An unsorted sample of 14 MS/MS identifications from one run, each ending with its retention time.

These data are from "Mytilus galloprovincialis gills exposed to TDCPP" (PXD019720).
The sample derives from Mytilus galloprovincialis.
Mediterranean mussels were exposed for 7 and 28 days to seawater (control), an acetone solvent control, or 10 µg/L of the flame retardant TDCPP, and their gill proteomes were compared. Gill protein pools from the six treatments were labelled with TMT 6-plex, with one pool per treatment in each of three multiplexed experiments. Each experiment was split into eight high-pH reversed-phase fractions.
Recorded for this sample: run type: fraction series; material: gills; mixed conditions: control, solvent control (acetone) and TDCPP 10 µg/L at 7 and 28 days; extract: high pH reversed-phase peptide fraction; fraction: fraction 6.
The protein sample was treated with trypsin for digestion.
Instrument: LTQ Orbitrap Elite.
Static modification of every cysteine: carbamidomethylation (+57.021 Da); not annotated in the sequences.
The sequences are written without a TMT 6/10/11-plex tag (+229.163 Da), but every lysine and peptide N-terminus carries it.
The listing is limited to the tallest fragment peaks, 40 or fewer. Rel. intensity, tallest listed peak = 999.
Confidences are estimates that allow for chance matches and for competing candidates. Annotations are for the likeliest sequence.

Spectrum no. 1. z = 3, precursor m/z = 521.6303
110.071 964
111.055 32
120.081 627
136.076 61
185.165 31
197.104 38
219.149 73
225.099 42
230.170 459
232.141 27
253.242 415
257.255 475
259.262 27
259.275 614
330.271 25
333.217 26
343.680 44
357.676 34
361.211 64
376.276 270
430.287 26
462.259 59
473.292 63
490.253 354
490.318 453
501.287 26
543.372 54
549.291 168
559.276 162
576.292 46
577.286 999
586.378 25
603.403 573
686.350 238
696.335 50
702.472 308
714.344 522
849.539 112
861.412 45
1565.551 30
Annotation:
m/z 577.286: b3
m/z 110.071: H immonium
m/z 120.081: F immonium
m/z 603.403: y3
m/z 714.344: b4
m/z 230.170: intact tag
m/z 490.318: y2
m/z 490.253: b2
m/z 702.472: y4
m/z 376.276: y1
m/z 686.350: a4
m/z 549.291: a3
m/z 559.276: b3-H2O
m/z 849.539: y5
m/z 361.211: b1
m/z 473.292: y2-NH3
m/z 462.259: a2
m/z 696.335: b4-H2O
m/z 861.412: b5
m/z 225.099: internal SH
m/z 197.104: internal SH-CO
m/z 357.676: b4(2+)
m/z 333.217: a1
m/z 586.378: y3-NH3
Candidates, best first:
#1 MESHFVINK (prob. 99%)
Retention time: 97.0 min

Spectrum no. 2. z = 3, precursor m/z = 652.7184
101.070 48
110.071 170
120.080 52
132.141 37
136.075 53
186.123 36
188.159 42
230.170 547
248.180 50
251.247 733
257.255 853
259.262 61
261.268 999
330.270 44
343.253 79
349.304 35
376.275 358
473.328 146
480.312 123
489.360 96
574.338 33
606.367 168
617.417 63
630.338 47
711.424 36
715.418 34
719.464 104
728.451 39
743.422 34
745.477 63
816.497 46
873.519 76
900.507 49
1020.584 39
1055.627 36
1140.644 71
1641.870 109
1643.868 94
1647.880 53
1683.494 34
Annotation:
m/z 230.170: intact tag
m/z 376.275: y1
m/z 606.367: y3
m/z 719.464: y4
m/z 873.519: y6
m/z 1140.644: b6
m/z 136.075: Y immonium
m/z 120.080: F immonium
m/z 816.497: y5
m/z 1020.584: y7
Candidates, best first:
#1 GKYEFGPITEK (prob. 99%)
Retention time: 111.7 min

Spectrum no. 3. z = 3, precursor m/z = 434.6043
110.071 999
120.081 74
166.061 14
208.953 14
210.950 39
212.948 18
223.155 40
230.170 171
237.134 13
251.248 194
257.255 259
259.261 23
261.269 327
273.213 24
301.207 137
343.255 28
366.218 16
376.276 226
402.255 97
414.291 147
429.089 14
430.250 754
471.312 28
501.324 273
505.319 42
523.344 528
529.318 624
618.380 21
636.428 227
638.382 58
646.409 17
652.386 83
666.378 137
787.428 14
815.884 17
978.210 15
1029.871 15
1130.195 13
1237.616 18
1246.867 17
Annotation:
m/z 110.071: H immonium
m/z 430.250: b2
m/z 529.318: b3
m/z 523.344: y2
m/z 501.324: a3
m/z 636.428: y3
m/z 376.276: y1
m/z 230.170: intact tag
m/z 301.207: b1
m/z 666.378: b4
m/z 402.255: a2
m/z 120.081: F immonium
m/z 638.382: a4
m/z 273.213: a1
m/z 237.134: internal VH
Candidates, best first:
#1 AEVHIFK (prob. 99%)
Retention time: 91.1 min

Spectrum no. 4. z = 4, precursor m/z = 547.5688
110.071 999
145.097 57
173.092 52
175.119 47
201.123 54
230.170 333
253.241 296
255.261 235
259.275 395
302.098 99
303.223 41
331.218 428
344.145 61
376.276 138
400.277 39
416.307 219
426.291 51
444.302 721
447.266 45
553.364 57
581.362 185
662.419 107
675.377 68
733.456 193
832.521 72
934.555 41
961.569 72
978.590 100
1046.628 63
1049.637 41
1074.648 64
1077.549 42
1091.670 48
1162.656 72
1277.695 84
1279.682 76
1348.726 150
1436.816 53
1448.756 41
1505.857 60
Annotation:
m/z 110.071: H immonium
m/z 444.302: b2
m/z 331.218: b1
m/z 230.170: intact tag
m/z 416.307: a2
m/z 733.456: y4-NH3
m/z 581.362: b3
m/z 376.276: y1
m/z 662.419: y3-NH3
m/z 978.590: y6
m/z 302.098: internal ADD
m/z 832.521: y5-NH3
m/z 961.569: y6-NH3
m/z 1074.648: y7-NH3
m/z 344.145: internal DDL
m/z 1505.857: y11
m/z 553.364: a3
m/z 145.097: internal TA-CO
m/z 173.092: internal TA
m/z 426.291: b2-H2O
m/z 1091.670: y7
m/z 303.223: a1
Candidates, best first:
#1 TIHTADDLLEVAFRK (prob. 99%)
Retention time: 151.2 min

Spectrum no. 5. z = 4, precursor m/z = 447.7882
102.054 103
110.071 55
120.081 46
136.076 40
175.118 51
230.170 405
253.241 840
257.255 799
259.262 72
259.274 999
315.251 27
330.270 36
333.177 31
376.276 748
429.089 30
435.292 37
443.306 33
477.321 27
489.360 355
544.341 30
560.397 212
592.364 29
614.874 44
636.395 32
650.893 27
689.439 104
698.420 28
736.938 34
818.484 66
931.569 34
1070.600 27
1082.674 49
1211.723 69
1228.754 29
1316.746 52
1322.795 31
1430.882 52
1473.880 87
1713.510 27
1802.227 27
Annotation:
m/z 376.276: y1
m/z 230.170: intact tag
m/z 489.360: y2
m/z 560.397: y3
m/z 689.439: y4
m/z 102.054: E immonium
m/z 1211.723: b6-NH3
m/z 818.484: y5
m/z 1082.674: b5-NH3
m/z 614.874: b6(2+)
m/z 931.569: y6
m/z 544.341: y7(2+)
m/z 698.420: b8-NH3(2+)
m/z 477.321: b4-NH3(2+)
Candidates, best first:
#1 KNRLEEALK (prob. 99%)
Retention time: 76.6 min

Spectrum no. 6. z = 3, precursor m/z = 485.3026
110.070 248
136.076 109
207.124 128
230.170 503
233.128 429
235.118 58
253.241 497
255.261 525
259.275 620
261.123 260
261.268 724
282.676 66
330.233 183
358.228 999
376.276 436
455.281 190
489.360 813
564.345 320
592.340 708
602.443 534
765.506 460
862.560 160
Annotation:
m/z 358.228: b1
m/z 489.360: y2
m/z 592.340: b3
m/z 602.443: y3
m/z 230.170: intact tag
m/z 765.506: y4
m/z 376.276: y1
m/z 233.128: internal PY-CO
m/z 564.345: a3
m/z 261.123: internal PY
m/z 110.070: H immonium
m/z 455.281: b2
m/z 330.233: a1
m/z 862.560: y5
m/z 207.124: internal PH-CO
m/z 136.076: Y immonium
m/z 235.118: internal PH
Candidates, best first:
#1 QPHPYILK (prob. 99%)
Retention time: 80.0 min

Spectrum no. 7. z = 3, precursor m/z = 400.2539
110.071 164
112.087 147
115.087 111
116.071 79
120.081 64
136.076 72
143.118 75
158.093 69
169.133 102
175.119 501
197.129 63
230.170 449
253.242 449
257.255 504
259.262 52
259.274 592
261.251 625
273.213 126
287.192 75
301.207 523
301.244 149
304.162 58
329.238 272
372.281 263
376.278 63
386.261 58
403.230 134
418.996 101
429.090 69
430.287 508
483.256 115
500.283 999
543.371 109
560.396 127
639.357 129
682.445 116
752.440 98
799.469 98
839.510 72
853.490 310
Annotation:
m/z 500.283: y4
m/z 430.287: b2
m/z 175.119: y1
m/z 230.170: intact tag
m/z 853.490: y7-NH3
m/z 329.238: b1
m/z 301.244: a1
m/z 112.087: R-NH3 immonium
m/z 403.230: y3
m/z 639.357: y5-NH3
m/z 682.445: b4-NH3
m/z 483.256: y4-NH3
m/z 543.371: b3
m/z 169.133: internal PV-CO
m/z 752.440: y6-NH3
m/z 158.093: y1-NH3
m/z 197.129: internal PV
m/z 304.162: y2
Candidates, best first:
#1 VTLRPVER (prob. 99%)
Retention time: 58.1 min

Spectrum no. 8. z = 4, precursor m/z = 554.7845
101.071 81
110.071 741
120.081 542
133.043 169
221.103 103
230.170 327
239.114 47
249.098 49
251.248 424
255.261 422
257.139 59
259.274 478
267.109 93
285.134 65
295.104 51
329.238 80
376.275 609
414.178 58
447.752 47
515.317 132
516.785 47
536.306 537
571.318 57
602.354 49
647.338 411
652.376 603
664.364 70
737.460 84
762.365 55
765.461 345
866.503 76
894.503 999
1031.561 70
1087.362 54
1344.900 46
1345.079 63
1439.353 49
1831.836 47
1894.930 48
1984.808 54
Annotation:
m/z 894.503: b5
m/z 110.071: H immonium
m/z 376.275: y1
m/z 652.376: b3
m/z 120.081: F immonium
m/z 536.306: y2
m/z 647.338: y3-NH3
m/z 765.461: b4
m/z 230.170: intact tag
m/z 133.043: C(cam) immonium
m/z 515.317: b2
m/z 267.109: internal EH
m/z 737.460: a4
m/z 101.071: Q immonium
m/z 329.238: b1
m/z 866.503: a5
m/z 1031.561: b6
m/z 664.364: y3
m/z 285.134: internal HF
m/z 257.139: internal HF-CO
m/z 414.178: internal EHF
m/z 762.365: y4-NH3
m/z 249.098: internal EH-H2O
m/z 239.114: internal EH-CO
m/z 447.752: b5(2+)
Candidates, best first:
#1 VWHIEHFVCDQCK (prob. 99%)
Retention time: 113.1 min

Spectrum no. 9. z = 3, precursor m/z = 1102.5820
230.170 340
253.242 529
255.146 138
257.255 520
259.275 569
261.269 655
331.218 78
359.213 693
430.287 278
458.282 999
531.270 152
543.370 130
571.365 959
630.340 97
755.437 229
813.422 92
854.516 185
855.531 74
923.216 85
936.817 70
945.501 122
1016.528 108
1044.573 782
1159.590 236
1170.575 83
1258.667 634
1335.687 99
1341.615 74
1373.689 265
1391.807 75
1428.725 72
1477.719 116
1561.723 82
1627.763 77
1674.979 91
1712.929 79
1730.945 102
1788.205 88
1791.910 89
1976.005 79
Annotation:
m/z 458.282: b2
m/z 571.365: b3
m/z 1044.573: y10
m/z 359.213: b1
m/z 1258.667: y12
m/z 230.170: intact tag
m/z 430.287: a2
m/z 1373.689: y13
m/z 1159.590: y11
m/z 854.516: b6
m/z 531.270: y5
m/z 255.146: y2-NH3
m/z 543.370: a3
m/z 945.501: y9
m/z 1730.945: y14
m/z 630.340: y6
m/z 1712.929: y14-H2O
m/z 331.218: a1
m/z 1428.725: b11
Candidates, best first:
#1 EVIPSVNEMEAFKDVDVAMLVGAMPR (prob. 99%)
Retention time: 233.2 min

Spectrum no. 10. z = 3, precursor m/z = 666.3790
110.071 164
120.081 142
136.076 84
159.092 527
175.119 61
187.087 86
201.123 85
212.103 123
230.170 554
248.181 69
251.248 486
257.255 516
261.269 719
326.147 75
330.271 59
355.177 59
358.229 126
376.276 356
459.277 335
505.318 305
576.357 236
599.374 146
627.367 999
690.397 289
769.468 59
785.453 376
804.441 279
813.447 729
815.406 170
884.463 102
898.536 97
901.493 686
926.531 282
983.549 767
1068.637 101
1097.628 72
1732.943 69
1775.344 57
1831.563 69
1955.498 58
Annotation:
m/z 627.367: b4
m/z 983.549: b7
m/z 813.447: b5
m/z 901.493: y6
m/z 230.170: intact tag
m/z 159.092: W immonium
m/z 785.453: a5
m/z 376.276: y1
m/z 459.277: b2
m/z 505.318: y2
m/z 690.397: y4
m/z 926.531: b6
m/z 804.441: y5
m/z 576.357: y3
m/z 599.374: a4
m/z 358.229: b1
m/z 212.103: internal PN
m/z 884.463: y6-NH3
m/z 898.536: a6
m/z 326.147: internal PNN
m/z 355.177: internal PAW
Candidates, best first:
#1 QTPAWLGLPNNAEK (prob. 99%)
Retention time: 144.2 min

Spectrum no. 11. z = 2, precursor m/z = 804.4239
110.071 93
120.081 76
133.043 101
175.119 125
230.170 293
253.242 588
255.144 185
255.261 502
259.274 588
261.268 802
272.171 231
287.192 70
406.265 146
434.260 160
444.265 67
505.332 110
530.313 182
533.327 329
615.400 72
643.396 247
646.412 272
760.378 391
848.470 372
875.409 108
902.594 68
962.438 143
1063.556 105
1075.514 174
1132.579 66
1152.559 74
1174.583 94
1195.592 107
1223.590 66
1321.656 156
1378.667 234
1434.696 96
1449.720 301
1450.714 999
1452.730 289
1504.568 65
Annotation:
m/z 760.378: y6
m/z 848.470: b6
m/z 533.327: b3
m/z 230.170: intact tag
m/z 646.412: b4
m/z 272.171: y2
m/z 255.144: y2-NH3
m/z 1075.514: y9
m/z 434.260: b2
m/z 1321.656: y11
m/z 406.265: a2
m/z 962.438: y8
m/z 175.119: y1
m/z 505.332: a3
m/z 875.409: y7
m/z 1195.592: a9
m/z 1063.556: b8
m/z 133.043: C(cam) immonium
m/z 1174.583: y10
m/z 120.081: F immonium
m/z 287.192: b1
m/z 1223.590: b9
Candidates, best first:
#1 GFVLSDNTCIPR (prob. 99%)
Retention time: 128.5 min

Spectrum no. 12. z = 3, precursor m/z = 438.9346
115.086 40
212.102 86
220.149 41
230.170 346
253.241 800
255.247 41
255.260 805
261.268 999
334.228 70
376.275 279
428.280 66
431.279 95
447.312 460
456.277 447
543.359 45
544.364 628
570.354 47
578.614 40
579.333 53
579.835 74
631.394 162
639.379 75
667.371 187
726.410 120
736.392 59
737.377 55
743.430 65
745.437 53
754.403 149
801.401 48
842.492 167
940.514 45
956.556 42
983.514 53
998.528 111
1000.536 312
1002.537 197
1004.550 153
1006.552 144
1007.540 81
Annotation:
m/z 544.364: y3
m/z 447.312: y2
m/z 456.277: b2-NH3
m/z 230.170: intact tag
m/z 376.275: y1
m/z 667.371: b4-NH3
m/z 842.492: y6
m/z 631.394: y4
m/z 754.403: b5-NH3
m/z 745.437: y5
m/z 570.354: b3
Candidates, best first:
#1 SRPNSPAK (prob. 99%)
Retention time: 24.6 min

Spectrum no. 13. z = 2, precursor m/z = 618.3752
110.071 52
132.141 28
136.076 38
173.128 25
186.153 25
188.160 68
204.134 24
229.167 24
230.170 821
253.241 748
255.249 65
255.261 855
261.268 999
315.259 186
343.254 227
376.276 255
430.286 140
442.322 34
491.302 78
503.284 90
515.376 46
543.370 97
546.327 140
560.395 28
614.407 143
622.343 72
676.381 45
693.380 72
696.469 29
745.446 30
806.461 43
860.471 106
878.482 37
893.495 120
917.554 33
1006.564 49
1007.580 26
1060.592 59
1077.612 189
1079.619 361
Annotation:
m/z 230.170: intact tag
m/z 376.276: y1
m/z 343.254: b1
m/z 315.259: a1
m/z 614.407: b4
m/z 430.286: b2
m/z 893.495: y6
m/z 860.471: b6
m/z 543.370: b3
m/z 491.302: y2
m/z 622.343: y3
m/z 693.380: y4
m/z 515.376: a3
m/z 806.461: y5
m/z 745.446: b5
Candidates, best first:
#1 LSLAMDK (prob. 99%)
Retention time: 122.6 min

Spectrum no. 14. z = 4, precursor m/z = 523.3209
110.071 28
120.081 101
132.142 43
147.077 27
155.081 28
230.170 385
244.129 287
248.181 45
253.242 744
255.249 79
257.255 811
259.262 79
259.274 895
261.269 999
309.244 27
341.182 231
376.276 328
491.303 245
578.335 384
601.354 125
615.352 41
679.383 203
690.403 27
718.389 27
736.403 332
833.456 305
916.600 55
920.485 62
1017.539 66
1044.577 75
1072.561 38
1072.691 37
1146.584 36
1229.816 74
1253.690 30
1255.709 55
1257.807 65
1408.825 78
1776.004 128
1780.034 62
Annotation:
m/z 230.170: intact tag
m/z 578.335: y3
m/z 736.403: y5
m/z 376.276: y1
m/z 833.456: y6
m/z 491.303: y2
m/z 679.383: y4
m/z 1229.816: a5
m/z 1017.539: y8
m/z 1257.807: b5
m/z 920.485: y7
m/z 1146.584: y9
m/z 718.389: y5-H2O
Candidates, best first:
#1 KKEPSPGTSDK (prob. 99%)
Retention time: 44.6 min